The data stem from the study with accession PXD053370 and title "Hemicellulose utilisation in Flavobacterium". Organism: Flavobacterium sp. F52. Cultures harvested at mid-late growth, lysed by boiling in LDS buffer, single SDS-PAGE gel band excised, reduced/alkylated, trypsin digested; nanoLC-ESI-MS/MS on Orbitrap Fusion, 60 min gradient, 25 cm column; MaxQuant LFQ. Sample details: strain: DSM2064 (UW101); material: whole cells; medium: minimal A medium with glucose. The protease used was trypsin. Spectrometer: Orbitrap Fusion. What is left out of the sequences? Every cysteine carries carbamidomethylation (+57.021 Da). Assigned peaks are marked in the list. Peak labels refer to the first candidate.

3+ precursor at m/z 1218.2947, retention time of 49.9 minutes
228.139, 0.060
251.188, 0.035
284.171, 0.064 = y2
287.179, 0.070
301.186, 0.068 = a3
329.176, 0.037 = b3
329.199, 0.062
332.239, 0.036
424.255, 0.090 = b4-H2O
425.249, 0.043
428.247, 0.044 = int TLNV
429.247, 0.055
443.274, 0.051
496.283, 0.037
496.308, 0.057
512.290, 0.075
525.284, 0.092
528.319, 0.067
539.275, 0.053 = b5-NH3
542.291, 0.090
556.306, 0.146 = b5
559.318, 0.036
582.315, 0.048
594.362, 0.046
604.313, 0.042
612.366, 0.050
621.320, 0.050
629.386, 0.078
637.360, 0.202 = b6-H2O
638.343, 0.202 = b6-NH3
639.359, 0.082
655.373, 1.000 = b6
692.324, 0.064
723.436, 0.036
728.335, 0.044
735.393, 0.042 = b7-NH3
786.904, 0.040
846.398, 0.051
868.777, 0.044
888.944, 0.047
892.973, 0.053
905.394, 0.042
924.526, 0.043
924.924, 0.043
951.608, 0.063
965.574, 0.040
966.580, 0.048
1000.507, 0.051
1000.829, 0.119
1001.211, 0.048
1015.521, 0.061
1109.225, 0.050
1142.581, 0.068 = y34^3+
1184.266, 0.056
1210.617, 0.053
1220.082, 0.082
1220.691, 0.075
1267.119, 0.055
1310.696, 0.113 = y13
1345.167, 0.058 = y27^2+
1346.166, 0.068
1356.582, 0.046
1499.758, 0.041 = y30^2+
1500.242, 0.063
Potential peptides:
#1 NITLNVPIVSAAMDTVTESAMAIAMAQEGGIGVLHK, 60%
#2 something else, 40%
Neutral mass: 3651.862 Da